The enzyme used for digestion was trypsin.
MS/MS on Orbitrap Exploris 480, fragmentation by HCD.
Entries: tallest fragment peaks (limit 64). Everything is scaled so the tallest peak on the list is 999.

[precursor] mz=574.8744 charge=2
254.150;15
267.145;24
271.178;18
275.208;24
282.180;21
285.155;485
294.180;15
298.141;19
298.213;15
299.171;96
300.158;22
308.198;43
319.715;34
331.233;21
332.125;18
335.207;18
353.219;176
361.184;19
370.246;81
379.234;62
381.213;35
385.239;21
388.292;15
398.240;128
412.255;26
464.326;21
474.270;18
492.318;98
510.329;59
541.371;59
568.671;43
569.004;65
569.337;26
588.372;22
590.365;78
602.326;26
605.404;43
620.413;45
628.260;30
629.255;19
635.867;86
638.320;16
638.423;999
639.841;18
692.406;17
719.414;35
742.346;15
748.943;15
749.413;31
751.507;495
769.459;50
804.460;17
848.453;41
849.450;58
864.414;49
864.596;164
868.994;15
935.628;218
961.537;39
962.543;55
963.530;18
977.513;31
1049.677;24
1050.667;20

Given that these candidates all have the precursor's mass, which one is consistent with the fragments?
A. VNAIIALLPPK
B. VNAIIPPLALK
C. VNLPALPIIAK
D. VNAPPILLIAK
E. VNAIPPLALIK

B, which is VNAIIPPLALK.

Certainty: very strong, 99%
Marked peaks:
331.233,y3
541.371,y5
638.423,y6
319.715,y6^2
751.507,y7
864.596,y8
935.628,y9
1049.677,y10
285.155,b3
398.240,b4
267.145,b3-H2O
381.213,b4-NH3
590.365,b6-H2O
370.246,a4
282.180,internal-PLA
298.213,internal-AII
299.171,internal-NAI
308.198,internal-IPP
379.234,internal-PPLA
412.255,internal-NAII
492.318,internal-PPLAL
Likely interfering peptide: QESVDSILEMAELKK, 3+, precursor 573.97. Ions: y2 275.208, y3 388.292, y5 588.372, y6 719.414, y7 848.453, y8 961.537